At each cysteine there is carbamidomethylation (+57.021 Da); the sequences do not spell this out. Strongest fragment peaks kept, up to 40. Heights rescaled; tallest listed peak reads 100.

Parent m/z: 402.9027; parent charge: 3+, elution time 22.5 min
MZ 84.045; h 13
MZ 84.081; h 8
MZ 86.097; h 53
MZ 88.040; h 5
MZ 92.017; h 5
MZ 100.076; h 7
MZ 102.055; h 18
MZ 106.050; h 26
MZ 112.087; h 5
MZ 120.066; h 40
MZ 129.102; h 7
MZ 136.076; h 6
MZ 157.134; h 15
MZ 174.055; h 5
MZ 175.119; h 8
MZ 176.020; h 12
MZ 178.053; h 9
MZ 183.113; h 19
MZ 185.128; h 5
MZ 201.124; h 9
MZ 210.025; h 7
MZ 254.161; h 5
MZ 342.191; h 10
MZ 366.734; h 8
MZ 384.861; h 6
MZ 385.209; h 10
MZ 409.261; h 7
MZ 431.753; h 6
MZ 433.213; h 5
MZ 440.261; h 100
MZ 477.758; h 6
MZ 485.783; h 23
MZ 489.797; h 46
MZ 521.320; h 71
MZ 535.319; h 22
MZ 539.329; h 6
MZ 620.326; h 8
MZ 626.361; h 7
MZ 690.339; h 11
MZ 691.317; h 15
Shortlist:
1) EVVPRPRPGVT: 0.99
Chemical formula: C53H91N17O15 | Mass error: -1.5 ppm | Cleavages seen: 5 of 10 | Protein: Fibronectin (FN1, P02751) | Protein positions: 2037-2047 | Peptide ends: one end was not made by the enzyme | Residues the ladder does not order: P4-R5, P6-V10
Explained peaks: 440.26 is y8^2, 489.80 is y9^2, 120.07 is y1, 485.78 is b9-H2O^2, 535.32 is b10-H2O^2, 102.06 is a1, 84.05 is immonium E-H2O, 201.12 is a2, 626.36 is y6, 431.75 is y8-NH3^2, 539.33 is y10^2, 254.16 is internal-PR, 112.09 is immonium R-NH3

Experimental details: This one is from Homo sapiens. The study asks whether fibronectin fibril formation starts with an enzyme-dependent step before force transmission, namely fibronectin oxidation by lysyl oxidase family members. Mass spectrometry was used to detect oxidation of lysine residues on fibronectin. The digestion used trypsin. The peptide ions were fragmented by HCD.